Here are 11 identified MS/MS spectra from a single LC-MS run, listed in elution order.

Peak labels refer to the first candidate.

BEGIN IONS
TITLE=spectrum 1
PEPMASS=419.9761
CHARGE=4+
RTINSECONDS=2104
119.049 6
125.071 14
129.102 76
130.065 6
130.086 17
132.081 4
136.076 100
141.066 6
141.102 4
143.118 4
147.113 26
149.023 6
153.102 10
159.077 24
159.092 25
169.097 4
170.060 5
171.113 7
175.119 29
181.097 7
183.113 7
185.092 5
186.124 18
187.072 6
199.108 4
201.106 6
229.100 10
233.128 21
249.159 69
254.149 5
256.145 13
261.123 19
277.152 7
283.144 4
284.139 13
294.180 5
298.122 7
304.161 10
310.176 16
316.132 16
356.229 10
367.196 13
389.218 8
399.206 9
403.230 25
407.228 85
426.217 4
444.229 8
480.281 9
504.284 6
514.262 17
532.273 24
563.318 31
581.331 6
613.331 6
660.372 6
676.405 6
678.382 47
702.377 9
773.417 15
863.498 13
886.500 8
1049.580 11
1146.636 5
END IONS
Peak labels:
* 136.076 = imm Y
* 129.102 = y1-H2O
* 678.382 = y6
* 563.318 = y5-H2O
* 147.113 = y1
* 159.092 = imm W
* 532.273 = internal-PTLGY
* 130.086 = y1-NH3
* 310.176 = y2
* 316.132 = internal-SPM
* 367.196 = y3
* 863.498 = y8
* 1049.580 = y9
* 480.281 = y4
* 444.229 = b4
* 298.122 = internal-SPM-H2O
* 660.372 = y6-H2O
* 581.331 = y5
* 1146.636 = y10
* 199.108 = b2-NH3
* 426.217 = b4-H2O
Matches: {"KSPMSPWGKPTLGYK": "confident"}

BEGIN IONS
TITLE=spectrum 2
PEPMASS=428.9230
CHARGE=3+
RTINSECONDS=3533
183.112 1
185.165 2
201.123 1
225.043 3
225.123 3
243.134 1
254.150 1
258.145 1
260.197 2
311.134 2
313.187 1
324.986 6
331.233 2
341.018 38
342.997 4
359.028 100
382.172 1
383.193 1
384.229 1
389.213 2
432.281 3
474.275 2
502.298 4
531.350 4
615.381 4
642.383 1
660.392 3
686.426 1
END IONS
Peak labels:
* 531.350 = y5
* 432.281 = y4
* 660.392 = y6
* 260.197 = y2
* 331.233 = y3
* 642.383 = y6-H2O
* 313.187 = b3
Matches: {"ALQAAGLEVTAIK": "probable"}

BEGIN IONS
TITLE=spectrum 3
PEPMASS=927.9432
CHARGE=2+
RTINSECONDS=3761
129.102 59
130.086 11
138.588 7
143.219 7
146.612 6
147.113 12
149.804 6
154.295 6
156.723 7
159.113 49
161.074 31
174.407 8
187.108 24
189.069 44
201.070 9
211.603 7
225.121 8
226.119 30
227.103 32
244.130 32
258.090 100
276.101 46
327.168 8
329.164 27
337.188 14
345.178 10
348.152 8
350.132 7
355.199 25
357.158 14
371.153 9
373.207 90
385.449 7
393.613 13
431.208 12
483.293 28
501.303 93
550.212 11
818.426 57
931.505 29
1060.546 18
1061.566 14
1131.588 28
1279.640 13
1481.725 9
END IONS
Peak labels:
* 258.090 = b3-H2O
* 501.303 = y4
* 373.207 = y3
* 129.102 = y1-H2O
* 818.426 = y7
* 159.113 = internal-SV-CO
* 276.101 = b3
* 189.069 = b2
* 227.103 = internal-PE
* 244.130 = internal-DK
* 161.074 = a2
* 931.505 = y8
* 483.293 = y4-H2O
* 1131.588 = y10
* 355.199 = y3-H2O
* 187.108 = internal-SV
* 1060.546 = y9
* 357.158 = b4-H2O
* 147.113 = y1
* 130.086 = y1-NH3
* 345.178 = internal-TDK
* 327.168 = internal-TDK-H2O
* 348.152 = internal-FAE
* 350.132 = internal-SDF
Matches: {"GMSVSDFAEITTDKPEK": "confident"}

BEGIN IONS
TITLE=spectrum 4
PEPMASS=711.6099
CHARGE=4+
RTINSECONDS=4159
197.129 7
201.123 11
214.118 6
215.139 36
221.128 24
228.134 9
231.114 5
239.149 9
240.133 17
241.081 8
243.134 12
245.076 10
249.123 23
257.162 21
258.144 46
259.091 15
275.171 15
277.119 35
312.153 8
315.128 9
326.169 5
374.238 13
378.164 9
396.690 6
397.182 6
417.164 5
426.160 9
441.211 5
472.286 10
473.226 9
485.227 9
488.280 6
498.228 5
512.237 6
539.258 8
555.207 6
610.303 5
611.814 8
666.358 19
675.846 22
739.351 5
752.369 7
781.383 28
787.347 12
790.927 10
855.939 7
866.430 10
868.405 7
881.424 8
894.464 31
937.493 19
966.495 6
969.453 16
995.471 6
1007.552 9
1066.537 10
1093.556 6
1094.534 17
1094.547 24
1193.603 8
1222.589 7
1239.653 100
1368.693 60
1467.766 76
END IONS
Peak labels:
* 1239.653 = y12
* 1467.766 = y14
* 1368.693 = y13
* 258.144 = y2-NH3
* 215.139 = b2
* 277.119 = internal-FE
* 221.128 = internal-TF-CO
* 249.123 = internal-TF
* 675.846 = y13-H2O++
* 257.162 = y2-H2O
* 969.453 = b9-H2O
* 259.091 = internal-EE
* 275.171 = y2
* 374.238 = y3
* 787.347 = b7
* 243.134 = internal-LE
* 201.123 = internal-VT
* 790.927 = y15++
* 378.164 = internal-TFE
* 315.128 = internal-EGQ
* 228.134 = internal-VQ
* 473.226 = b4
* 241.081 = internal-EE-H2O
* 611.814 = y12-NH3++
* 197.129 = b2-H2O
* 868.405 = b8-H2O
* 214.118 = internal-NV
* 1093.556 = y20++
* 512.237 = b5-H2O
* 488.280 = y4
* 326.169 = b3-H2O
* 231.114 = internal-TF-H2O
Matches: {"TLEEGQEVTFEIVEGNRGPQAANVQK": "probable"}

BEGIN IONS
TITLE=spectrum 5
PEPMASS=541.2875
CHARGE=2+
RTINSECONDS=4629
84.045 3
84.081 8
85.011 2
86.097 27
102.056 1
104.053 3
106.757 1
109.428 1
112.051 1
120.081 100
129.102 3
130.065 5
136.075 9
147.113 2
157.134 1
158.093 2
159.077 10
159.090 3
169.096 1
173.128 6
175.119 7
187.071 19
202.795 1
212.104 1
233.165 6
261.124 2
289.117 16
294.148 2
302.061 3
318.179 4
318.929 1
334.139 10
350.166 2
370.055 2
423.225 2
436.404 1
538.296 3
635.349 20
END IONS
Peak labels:
* 120.081 = imm F
* 86.097 = imm L/I
* 635.349 = y5
* 187.071 = b2
* 334.139 = b3
* 159.077 = a2
* 136.075 = imm Y
* 175.119 = y1
* 318.179 = y5++
* 538.296 = y4
* 158.093 = y1-NH3
Matches: {"DAFIPSYLR": "confident"}

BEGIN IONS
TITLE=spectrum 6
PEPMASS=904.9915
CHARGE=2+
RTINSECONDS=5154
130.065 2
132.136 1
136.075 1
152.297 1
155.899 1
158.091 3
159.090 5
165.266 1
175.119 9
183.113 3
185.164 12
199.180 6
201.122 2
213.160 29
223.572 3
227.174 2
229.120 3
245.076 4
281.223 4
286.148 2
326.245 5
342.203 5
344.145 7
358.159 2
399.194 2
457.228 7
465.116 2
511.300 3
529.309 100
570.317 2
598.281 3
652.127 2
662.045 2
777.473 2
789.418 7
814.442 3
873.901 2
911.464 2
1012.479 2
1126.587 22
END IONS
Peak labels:
* 529.309 = y5
* 213.160 = b2
* 1126.587 = y11
* 185.164 = a2
* 175.119 = y1
* 199.180 = internal-LI-CO
* 342.203 = internal-ILD
* 326.245 = b3
* 245.076 = internal-DE
* 511.300 = y5-H2O
* 814.442 = y8
* 598.281 = internal-PTNGLD
* 229.120 = internal-LD
* 158.091 = y1-NH3
* 201.122 = internal-LD-CO
* 358.159 = internal-LDE
* 911.464 = y9-NH3
* 227.174 = internal-LI
Matches: {"VLILDEPTNGLDPSGIR": "probable"}

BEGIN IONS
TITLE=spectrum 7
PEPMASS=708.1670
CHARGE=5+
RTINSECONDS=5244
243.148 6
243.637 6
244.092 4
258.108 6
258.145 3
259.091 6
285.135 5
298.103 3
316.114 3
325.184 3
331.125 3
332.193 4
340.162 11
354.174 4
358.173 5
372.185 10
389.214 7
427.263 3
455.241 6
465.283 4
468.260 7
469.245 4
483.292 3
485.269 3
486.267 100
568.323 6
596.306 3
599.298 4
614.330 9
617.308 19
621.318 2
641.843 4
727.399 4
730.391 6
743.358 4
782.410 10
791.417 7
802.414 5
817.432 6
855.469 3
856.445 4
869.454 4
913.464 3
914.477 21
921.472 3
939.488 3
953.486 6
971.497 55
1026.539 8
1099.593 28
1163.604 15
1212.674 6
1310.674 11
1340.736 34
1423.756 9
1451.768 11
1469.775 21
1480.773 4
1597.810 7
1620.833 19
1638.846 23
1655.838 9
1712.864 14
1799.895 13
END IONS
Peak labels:
* 486.267 = y5
* 971.497 = y10
* 1340.736 = y14
* 1099.593 = y11
* 1638.846 = b15
* 1469.775 = y15
* 914.477 = y9
* 617.308 = y6
* 1620.833 = b15-H2O
* 1163.604 = b10
* 1712.864 = y18
* 1799.895 = y19
* 1451.768 = y15-H2O
* 340.162 = internal-PGGQ
* 1310.674 = b11
* 782.410 = b14-H2O++
* 372.185 = b3
* 1423.756 = b12
* 1655.838 = y17
* 1026.539 = b9
* 791.417 = b14++
* 389.214 = y4
* 243.148 = b2
* 258.108 = internal-EGA
* 259.091 = internal-EE
* 730.391 = y7
* 455.241 = internal-GIHF
* 243.637 = y5++
* 1212.674 = y12
* 953.486 = y10-H2O
* 285.135 = internal-HF
* 469.245 = y5-NH3
* 743.358 = b6
* 354.174 = b3-H2O
* 332.193 = y3
* 244.092 = internal-GGE
* 869.454 = b16++
* 1480.773 = b13
* 856.445 = b7
* 913.464 = b8
* 485.269 = b4
* 331.125 = internal-SGGE
* 316.114 = internal-GEE
* 258.145 = y2-NH3
* 298.103 = internal-GEE-H2O
* 596.306 = b5-H2O
Matches: {"NKELEELGIHFIGTGVSGGEEGALKGPSIMPGGQK": "confident"}

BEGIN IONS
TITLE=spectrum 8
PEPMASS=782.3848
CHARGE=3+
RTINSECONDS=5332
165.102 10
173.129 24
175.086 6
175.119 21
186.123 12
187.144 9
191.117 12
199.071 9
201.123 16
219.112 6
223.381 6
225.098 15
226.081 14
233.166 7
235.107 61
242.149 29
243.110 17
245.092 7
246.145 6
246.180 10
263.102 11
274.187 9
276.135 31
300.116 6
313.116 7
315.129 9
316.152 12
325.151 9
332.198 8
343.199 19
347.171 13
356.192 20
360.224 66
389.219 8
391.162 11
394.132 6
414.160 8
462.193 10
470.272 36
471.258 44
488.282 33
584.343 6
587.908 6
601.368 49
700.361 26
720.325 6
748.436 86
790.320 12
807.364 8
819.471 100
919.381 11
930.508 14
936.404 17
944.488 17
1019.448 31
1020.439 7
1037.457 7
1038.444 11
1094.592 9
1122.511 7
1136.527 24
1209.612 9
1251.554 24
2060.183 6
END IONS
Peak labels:
* 819.471 = y7
* 748.436 = y6
* 360.224 = y3
* 235.107 = internal-DF-CO
* 601.368 = y5
* 471.258 = y4-NH3
* 470.272 = y4-H2O
* 488.282 = y4
* 276.135 = internal-FQ
* 1019.448 = b9-H2O
* 242.149 = internal-LQ
* 173.129 = internal-TV-CO
* 1136.527 = b10
* 1251.554 = b11
* 356.192 = internal-LQN
* 343.199 = y3-NH3
* 243.110 = internal-QN
* 936.404 = b8
* 201.123 = internal-TV
* 930.508 = y8-NH3
* 347.171 = internal-FQA
* 316.152 = internal-TVD
* 191.117 = internal-AF-CO
* 391.162 = internal-DFQ
* 919.381 = b8-NH3
* 263.102 = internal-DF
* 246.180 = y2
* 1094.592 = y9
* 315.129 = internal-GEQ
* 1209.612 = y10
* 332.198 = internal-AFL
* 807.364 = b7
* 389.219 = internal-FLQ
* 1037.457 = b9
* 1020.439 = b9-NH3
* 219.112 = internal-AF
* 720.325 = b6
* 584.343 = y5-NH3
Matches: {"KYGEQNSETVDFQAFLQNVK": "confident"}

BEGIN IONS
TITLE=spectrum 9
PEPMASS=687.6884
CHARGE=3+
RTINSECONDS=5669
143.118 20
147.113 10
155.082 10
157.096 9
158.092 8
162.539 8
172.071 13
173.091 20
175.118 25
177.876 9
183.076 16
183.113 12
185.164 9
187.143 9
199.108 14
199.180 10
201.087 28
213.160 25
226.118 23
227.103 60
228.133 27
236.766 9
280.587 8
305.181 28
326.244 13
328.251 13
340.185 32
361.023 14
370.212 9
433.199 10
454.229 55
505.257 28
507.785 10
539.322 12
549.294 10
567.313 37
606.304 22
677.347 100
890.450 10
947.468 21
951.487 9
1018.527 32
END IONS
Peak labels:
* 677.347 = y7
* 454.229 = internal-PELN
* 567.313 = internal-PELNI
* 340.185 = internal-PEL
* 1018.527 = y11
* 505.257 = y5
* 201.087 = b2
* 305.181 = y3
* 606.304 = y6
* 947.468 = y10
* 173.091 = a2
* 183.076 = b2-H2O
* 890.450 = y9
* 147.113 = y1
Matches: {"EAYPELNIIAGNVATAEGTK": "probable"}

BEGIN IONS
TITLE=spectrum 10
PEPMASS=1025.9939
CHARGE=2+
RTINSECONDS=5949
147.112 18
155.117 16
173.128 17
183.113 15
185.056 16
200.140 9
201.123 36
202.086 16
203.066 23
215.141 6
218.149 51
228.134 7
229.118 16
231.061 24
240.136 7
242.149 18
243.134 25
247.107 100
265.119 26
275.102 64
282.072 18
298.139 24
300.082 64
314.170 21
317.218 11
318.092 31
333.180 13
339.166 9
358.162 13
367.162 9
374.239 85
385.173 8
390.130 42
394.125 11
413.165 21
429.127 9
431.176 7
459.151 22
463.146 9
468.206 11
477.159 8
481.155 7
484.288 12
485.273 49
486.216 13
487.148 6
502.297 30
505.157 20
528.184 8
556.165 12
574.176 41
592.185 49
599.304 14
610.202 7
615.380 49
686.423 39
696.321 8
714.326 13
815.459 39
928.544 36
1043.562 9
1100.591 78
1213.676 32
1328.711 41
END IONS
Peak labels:
* 374.239 = y4
* 1100.591 = y11
* 300.082 = internal-DDS-H2O
* 275.102 = b2-H2O
* 218.149 = y2
* 615.380 = y6
* 592.185 = b5-H2O
* 485.273 = y5-NH3
* 390.130 = b3-H2O
* 1328.711 = y13
* 815.459 = y8
* 686.423 = y7
* 201.123 = y2-NH3
* 928.544 = y9
* 1213.676 = y12
* 318.092 = internal-DDS
* 502.297 = y5
* 265.119 = a2
* 243.134 = internal-IE
* 231.061 = internal-DD
* 203.066 = internal-DS
* 314.170 = internal-IEA
* 505.157 = b4-H2O
* 147.112 = y1
* 242.149 = internal-LQ
* 229.118 = internal-ID
* 185.056 = internal-DS-H2O
* 358.162 = internal-DIE
* 394.125 = internal-YDD
* 317.218 = y3
* 200.140 = y2-H2O
* 1043.562 = y10
* 431.176 = internal-DDSI
* 481.155 = internal-YDDS
* 228.134 = internal-GVA
* 610.202 = b5
Matches: {"EYDDSIDLGDIEALQGVAK": "confident"}

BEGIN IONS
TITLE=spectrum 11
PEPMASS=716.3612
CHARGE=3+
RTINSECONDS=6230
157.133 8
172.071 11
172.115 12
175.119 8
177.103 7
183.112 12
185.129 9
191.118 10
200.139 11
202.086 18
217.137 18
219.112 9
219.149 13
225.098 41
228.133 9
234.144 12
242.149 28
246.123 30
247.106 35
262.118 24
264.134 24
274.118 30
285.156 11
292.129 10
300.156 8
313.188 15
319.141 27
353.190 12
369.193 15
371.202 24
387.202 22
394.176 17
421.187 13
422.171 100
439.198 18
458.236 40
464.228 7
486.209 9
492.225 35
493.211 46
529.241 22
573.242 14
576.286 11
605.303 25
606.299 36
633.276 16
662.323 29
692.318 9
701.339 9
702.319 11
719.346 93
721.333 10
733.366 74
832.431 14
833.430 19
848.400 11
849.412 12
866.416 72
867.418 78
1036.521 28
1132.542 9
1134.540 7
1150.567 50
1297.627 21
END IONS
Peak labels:
* 422.171 = b3-NH3
* 719.346 = y7
* 867.418 = y8 isotope
* 733.366 = b6-H2O
* 866.416 = y8
* 1150.567 = y11
* 493.211 = b4-NH3
* 225.098 = internal-SH
* 458.236 = y4
* 492.225 = b4-H2O
* 274.118 = b2-H2O
* 662.323 = y6
* 1036.521 = y10
* 242.149 = internal-LQ
* 319.141 = internal-FNG
* 605.303 = y5
* 371.202 = y3
* 262.118 = internal-FN
* 264.134 = a2
* 1297.627 = y12
* 439.198 = b3
* 313.188 = internal-ALQ
* 832.431 = b7-H2O
* 421.187 = b3-H2O
* 234.144 = y2
* 353.190 = y3-H2O
* 200.139 = internal-QV-CO
* 702.319 = y7-NH3
* 285.156 = internal-NGI
* 848.400 = y8-H2O
* 172.071 = internal-NG
* 292.129 = b2
* 191.118 = internal-FA-CO
* 701.339 = y7-H2O
* 185.129 = internal-AL
* 228.133 = internal-QV
* 1132.542 = y11-H2O
* 219.112 = internal-FA
* 157.133 = internal-AL-CO
* 177.103 = y3-H2O++
Matches: {"QYFALQVFNGIFGGFSHSK": "confident"}

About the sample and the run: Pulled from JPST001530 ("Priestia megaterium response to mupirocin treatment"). The biological source of the sample is Priestia megaterium NBRC 15308 = ATCC 14581. The study examines the expression of two isoleucyl-tRNA synthetase genes (ileS1, constitutive; ileS2, stress-induced and conferring mupirocin resistance) in Priestia megaterium. Cells were grown under control conditions and with mupirocin, and their proteomes were analysed. Conditions of this sample: strain: NBRC 15308 (ATCC 14581). Digestion enzyme: trypsin. Acquisition was done on Q Exactive.